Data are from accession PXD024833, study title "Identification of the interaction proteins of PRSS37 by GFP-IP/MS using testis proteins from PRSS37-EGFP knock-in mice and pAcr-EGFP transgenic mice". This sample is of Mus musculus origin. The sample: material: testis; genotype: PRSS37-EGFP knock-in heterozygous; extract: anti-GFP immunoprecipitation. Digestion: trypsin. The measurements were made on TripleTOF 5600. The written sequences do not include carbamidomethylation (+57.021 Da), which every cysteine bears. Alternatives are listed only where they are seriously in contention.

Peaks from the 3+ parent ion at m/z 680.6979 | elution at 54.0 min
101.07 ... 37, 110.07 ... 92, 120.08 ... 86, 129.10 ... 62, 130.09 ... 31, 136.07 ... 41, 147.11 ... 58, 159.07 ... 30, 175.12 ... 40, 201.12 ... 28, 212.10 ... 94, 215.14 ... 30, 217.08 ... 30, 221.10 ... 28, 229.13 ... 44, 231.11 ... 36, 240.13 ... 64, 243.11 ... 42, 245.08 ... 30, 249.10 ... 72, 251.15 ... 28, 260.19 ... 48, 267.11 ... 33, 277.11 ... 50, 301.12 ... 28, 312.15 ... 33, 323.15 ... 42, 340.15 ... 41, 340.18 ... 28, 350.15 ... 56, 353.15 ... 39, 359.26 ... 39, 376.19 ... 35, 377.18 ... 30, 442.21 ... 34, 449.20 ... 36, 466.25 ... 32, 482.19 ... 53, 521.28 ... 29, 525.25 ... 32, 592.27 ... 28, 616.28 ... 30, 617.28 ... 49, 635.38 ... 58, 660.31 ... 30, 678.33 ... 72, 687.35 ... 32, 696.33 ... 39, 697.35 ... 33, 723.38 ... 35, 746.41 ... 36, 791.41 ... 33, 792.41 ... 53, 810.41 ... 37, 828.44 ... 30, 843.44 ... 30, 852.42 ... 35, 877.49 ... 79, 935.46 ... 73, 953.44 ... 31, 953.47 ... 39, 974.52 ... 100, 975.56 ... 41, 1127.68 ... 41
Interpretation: GSILSQHETLPNQFEVLK [90%]
Formula: C91H146N24O29 | Bonds covered: 8 of 17 | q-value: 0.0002 | Protein match: Alpha-1,3-mannosyl-glycoprotein 4-beta-N-acetylglucosaminyltransferase-like protein MGAT4D (Mgat4d, Q9D4R2) | Protein positions: 89-106 | Protein's organism: Mus musculus | Residues whose order the peaks leave open: G1-H7, N12-Q13, F14-E15, L17-K18
Labelled peaks:
y8+: 974.52
H immonium: 110.07
F immonium: 120.08
y7+: 877.49
b9-H2O+: 935.46
b3-H2O+: 240.13
y1-H2O+: 129.10
y5+: 635.38
y2+: 260.19
internal SQH: 353.15
b9+: 953.47
y3+: 359.26
y6-NH3+: 746.41
b8+: 852.42
b7+: 723.38
y1-NH3+: 130.09